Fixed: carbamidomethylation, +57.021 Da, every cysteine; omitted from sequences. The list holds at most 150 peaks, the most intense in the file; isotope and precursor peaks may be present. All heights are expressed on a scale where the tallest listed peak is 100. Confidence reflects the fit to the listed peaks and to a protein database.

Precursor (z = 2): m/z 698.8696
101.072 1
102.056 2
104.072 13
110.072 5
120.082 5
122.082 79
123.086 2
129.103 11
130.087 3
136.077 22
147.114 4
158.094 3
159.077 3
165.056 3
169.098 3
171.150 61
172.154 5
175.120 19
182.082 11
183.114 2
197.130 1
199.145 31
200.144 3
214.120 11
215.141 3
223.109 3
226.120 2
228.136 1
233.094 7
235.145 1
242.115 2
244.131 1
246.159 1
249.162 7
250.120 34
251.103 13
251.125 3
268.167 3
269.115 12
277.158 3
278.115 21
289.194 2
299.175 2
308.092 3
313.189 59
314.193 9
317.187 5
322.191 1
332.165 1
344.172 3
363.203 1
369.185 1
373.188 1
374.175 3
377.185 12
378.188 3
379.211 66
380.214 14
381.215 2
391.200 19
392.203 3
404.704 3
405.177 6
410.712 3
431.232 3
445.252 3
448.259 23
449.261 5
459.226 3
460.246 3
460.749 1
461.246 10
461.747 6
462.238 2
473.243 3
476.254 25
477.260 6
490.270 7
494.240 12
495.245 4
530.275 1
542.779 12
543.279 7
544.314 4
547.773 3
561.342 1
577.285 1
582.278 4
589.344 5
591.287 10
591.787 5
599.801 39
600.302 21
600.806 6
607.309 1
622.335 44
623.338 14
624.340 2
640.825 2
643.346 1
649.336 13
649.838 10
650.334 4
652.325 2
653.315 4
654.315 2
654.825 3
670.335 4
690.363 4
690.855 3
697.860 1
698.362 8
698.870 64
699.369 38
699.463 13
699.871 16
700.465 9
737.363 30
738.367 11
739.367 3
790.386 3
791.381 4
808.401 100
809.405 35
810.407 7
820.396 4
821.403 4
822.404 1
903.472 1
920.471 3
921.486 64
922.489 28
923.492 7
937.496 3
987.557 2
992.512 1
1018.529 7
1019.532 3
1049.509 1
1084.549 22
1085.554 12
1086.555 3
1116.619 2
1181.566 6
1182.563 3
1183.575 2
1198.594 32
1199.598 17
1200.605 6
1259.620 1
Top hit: VVNYIADKDGFR - 0.99
Mods: none | Theoretical neutral mass: 1395.7147 Da | Share of listed intensity explained: 79% | Bond coverage: 11 of 11 | Species: Ixodes scapularis | Observed mass: 1395.725 Da | Residues whose order the peaks leave open: none
Annotation: 120.082 (F immonium) | 136.077 (Y immonium) | 158.094 (y1-NH3) | 171.150 (a2) | 172.154 (a2 M+1) | 175.120 (y1) | 199.145 (b2) | 214.120 (internal VN) | 244.131 (internal DK) | 249.162 (internal YI-CO) | 250.120 (internal NY-CO) | 251.125 (internal NY-CO M+1) | 277.158 (internal YI) | 278.115 (internal NY) | 313.189 (b3) | 314.193 (b3 M+1) | 322.191 (y2) | 369.185 (y6^2) | 377.185 (internal VNY) | 378.188 (internal VNY M+1) | 379.211 (y3) | 380.214 (y3 M+1) | 381.215 (y3 M+2) | 391.200 (internal NYI) | 392.203 (internal NYI M+1) | 404.704 (y7^2) | 448.259 (a4) | 449.261 (a4 M+1) | 459.226 (b4-NH3) | 461.246 (y8^2) | 461.747 (y8^2 M+1) | 462.238 (internal NYIA) | 476.254 (b4) | 477.260 (b4 M+1) | 490.270 (internal VNYI) | 494.240 (y4) | 495.245 (y4 M+1) | 542.779 (y9^2) | 543.279 (y9^2 M+1) | 561.342 (a5) | 589.344 (b5) | 591.287 (y10-NH3^2) | 591.787 (y10-NH3^2 M+1) | 599.801 (y10^2) | 600.302 (y10^2 M+1) | 600.806 (y10^2 M+2) | 622.335 (y5) | 623.338 (y5 M+1) | 624.340 (y5 M+2) | 640.825 (y11-NH3^2) | 643.346 (b6-NH3) | 649.336 (y11^2) | 649.838 (y11^2 M+1) | 650.334 (y11^2 M+2) | 690.363 (precursor-NH3^2) | 698.870 (precursor^2) | 699.369 (precursor^2 M+1) | 699.871 (precursor^2 M+2) | 737.363 (y6) | 738.367 (y6 M+1) | 739.367 (y6 M+2) | 790.386 (y7-H2O) | 791.381 (y7-NH3) | 808.401 (y7) | 809.405 (y7 M+1) | 810.407 (y7 M+2) | 903.472 (y8-H2O) | 921.486 (y8) | 922.489 (y8 M+1) | 923.492 (y8 M+2) | 1018.529 (b9) | 1019.532 (b9 M+1) | 1084.549 (y9) | 1085.554 (y9 M+1) | 1086.555 (y9 M+2) | 1181.566 (y10-NH3) | 1182.563 (y10-NH3 M+1) | 1183.575 (y10-NH3 M+2) | 1198.594 (y10) | 1199.598 (y10 M+1) | 1200.605 (y10 M+2)

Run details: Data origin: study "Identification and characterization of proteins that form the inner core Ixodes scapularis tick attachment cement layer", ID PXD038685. The study covers Ixodes scapularis and Oryctolagus cuniculus. Sample details: extract: urea protein extract, trypsin digest. Proteolytic enzyme: trypsin. Which instrument? Q Exactive HF.